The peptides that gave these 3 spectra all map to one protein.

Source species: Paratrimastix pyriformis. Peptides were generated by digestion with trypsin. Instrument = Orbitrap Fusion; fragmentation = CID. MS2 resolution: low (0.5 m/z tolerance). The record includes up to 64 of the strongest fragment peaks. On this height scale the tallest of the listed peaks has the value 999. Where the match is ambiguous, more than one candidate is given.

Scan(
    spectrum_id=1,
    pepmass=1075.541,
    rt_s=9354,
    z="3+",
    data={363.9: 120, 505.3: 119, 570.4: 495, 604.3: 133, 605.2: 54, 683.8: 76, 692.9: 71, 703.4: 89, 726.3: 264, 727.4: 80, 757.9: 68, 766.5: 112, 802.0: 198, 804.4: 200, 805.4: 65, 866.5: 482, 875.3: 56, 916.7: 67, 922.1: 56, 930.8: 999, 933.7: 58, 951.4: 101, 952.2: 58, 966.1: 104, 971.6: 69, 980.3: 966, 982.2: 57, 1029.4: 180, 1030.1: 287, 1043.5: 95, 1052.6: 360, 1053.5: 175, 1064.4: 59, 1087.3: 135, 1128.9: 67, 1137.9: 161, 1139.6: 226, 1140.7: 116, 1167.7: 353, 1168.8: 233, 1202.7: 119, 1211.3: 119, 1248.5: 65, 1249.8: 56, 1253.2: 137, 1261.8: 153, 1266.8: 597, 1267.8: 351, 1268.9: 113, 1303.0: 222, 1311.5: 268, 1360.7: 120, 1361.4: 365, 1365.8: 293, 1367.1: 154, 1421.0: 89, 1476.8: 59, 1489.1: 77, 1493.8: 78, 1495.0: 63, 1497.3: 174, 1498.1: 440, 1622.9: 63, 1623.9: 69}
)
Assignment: [TMT6plex]-RPQDQGLDASSFAEQVVDTFTVVSADGR
P(correct): 99%
Matched peaks: 505.3 -> y5, 604.3 -> y6, 703.4 -> y7, 804.4 -> y8, 951.4 -> y9, 1052.6 -> y10, 1167.7 -> y11, 1266.8 -> y12, 1365.8 -> y13, 1493.8 -> y14, 1622.9 -> y15, 1043.5 -> y20++, 726.3 -> b4, 363.9 -> b4++, 1139.6 -> b8, 570.4 -> b8++, 692.9 -> b11++, 766.5 -> b12++, 802.0 -> b13++, 866.5 -> b14++, 930.8 -> b15++, 980.3 -> b16++, 1029.4 -> b17++, 1087.3 -> b18++, 1137.9 -> b19++, 1211.3 -> b20++, 1261.8 -> b21++, 1311.5 -> b22++, 1360.7 -> b23++, 1497.3 -> b26++, 933.7 -> y9-H2O, 1249.8 -> y12-NH3, 1476.8 -> y14-NH3, 1128.9 -> b19-H2O++, 605.2 -> y6 M+1, 727.4 -> b4 M+1, 805.4 -> y8 M+1, 1053.5 -> y10 M+1, 1140.7 -> b8 M+1, 1168.8 -> y11 M+1, 1267.8 -> y12 M+1, 1495.0 -> y14 M+1, 1623.9 -> y15 M+1

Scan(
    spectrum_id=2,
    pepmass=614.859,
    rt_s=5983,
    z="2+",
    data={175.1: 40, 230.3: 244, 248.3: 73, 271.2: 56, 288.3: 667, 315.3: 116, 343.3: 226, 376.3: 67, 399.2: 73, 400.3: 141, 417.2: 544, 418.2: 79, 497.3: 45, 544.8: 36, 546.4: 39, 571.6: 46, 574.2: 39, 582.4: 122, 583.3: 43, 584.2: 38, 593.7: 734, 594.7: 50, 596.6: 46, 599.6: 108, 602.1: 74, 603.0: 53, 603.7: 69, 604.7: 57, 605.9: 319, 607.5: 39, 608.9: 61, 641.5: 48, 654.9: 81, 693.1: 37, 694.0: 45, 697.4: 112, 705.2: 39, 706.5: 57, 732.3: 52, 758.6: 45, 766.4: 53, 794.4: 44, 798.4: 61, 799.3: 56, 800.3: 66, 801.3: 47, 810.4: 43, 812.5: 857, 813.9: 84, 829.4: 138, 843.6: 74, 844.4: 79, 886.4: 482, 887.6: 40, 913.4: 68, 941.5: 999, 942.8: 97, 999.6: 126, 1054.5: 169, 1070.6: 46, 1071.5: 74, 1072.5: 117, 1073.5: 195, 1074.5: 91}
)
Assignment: [TMT6plex]-LGPLSDELR
P(correct): 99%
Matched peaks: 175.1 -> y1, 288.3 -> y2, 417.2 -> y3, 732.3 -> y6, 829.4 -> y7, 886.4 -> y8, 343.3 -> b1, 400.3 -> b2, 497.3 -> b3, 697.4 -> b5, 812.5 -> b6, 941.5 -> b7, 1054.5 -> b8, 271.2 -> y2-NH3, 399.2 -> y3-H2O, 794.4 -> b6-H2O, 315.3 -> a1, 605.9 -> precursor-H2O++, 418.2 -> y3 M+1

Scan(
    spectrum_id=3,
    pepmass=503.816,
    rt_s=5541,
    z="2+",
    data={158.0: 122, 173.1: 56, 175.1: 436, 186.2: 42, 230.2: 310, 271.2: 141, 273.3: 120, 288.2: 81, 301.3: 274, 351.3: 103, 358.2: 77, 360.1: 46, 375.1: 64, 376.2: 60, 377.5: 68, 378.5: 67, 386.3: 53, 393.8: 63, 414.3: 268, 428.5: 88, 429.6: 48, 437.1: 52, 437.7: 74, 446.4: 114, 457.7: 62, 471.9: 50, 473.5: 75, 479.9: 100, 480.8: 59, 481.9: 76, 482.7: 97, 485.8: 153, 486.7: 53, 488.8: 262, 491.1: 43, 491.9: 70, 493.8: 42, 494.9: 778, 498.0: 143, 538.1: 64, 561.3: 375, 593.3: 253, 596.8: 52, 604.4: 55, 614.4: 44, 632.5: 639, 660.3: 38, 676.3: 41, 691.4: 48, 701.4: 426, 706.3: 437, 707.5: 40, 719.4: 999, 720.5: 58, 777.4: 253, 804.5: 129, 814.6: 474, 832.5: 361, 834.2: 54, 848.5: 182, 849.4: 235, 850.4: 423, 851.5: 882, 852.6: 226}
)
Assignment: [TMT6plex]-ALFASIR
P(correct): 99%
Matched peaks: 175.1 -> y1, 288.2 -> y2, 375.1 -> y3, 446.4 -> y4, 593.3 -> y5, 706.3 -> y6, 301.3 -> b1, 414.3 -> b2, 561.3 -> b3, 632.5 -> b4, 719.4 -> b5, 832.5 -> b6, 271.2 -> y2-NH3, 358.2 -> y3-NH3, 614.4 -> b4-H2O, 701.4 -> b5-H2O, 273.3 -> a1, 386.3 -> a2, 604.4 -> a4, 691.4 -> a5, 804.5 -> a6, 494.9 -> precursor-H2O++, 707.5 -> y6 M+1, 720.5 -> b5 M+1

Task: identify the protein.
Hect e3 ubiquitin (PAPYR_5611, A0ABQ8UHC6).